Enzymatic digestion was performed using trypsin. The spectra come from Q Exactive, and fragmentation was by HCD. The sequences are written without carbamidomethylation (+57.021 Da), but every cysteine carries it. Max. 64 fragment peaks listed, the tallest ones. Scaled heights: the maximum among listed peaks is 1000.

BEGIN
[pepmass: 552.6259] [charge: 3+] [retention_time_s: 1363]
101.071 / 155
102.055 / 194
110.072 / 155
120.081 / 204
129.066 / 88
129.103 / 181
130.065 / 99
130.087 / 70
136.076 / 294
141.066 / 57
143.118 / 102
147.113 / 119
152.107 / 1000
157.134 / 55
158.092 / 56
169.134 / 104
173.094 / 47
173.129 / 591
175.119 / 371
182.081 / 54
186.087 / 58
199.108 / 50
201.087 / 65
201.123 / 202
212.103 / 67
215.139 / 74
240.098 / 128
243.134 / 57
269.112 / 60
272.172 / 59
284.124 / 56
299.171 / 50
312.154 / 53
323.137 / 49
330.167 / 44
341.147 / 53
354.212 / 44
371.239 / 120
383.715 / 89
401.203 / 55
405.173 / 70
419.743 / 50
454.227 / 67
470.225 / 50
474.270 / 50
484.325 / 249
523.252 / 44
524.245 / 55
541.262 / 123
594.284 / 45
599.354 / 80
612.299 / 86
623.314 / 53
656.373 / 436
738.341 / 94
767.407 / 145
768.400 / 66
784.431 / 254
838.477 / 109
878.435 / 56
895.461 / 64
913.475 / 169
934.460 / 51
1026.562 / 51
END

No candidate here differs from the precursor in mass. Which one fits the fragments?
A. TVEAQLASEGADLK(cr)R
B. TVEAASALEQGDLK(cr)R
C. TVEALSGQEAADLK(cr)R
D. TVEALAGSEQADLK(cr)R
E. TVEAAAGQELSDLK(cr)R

B, namely TVEAASALEQGDLK(cr)R. Number of matched b and y ions: 7 for A, 11 for B, 7 for C, 7 for D and 7 for E.

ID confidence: 99%
Fragment matches:
- y1, 175.119
- y2, 371.239
- y3, 484.325
- y4, 599.354
- y5, 656.373
- y6, 784.431
- y7, 913.475
- y8, 1026.562
- b2, 201.123
- b3, 330.167
- b4, 401.203
- y1-17, 158.092
- y2-17, 354.212
- y6-17, 767.407
- y6-18^2+, 383.715
- y7-18, 895.461
- b3-18, 312.154
- b5-18, 454.227
- b6-18, 541.262
- b7-18, 612.299
- a2, 173.129
- int EA-28, 173.094
- int QG, 186.087
- int EA, 201.087
- int LE-28, 215.139
- int LE, 243.134
- imm(Q), 101.071
- imm(E), 102.055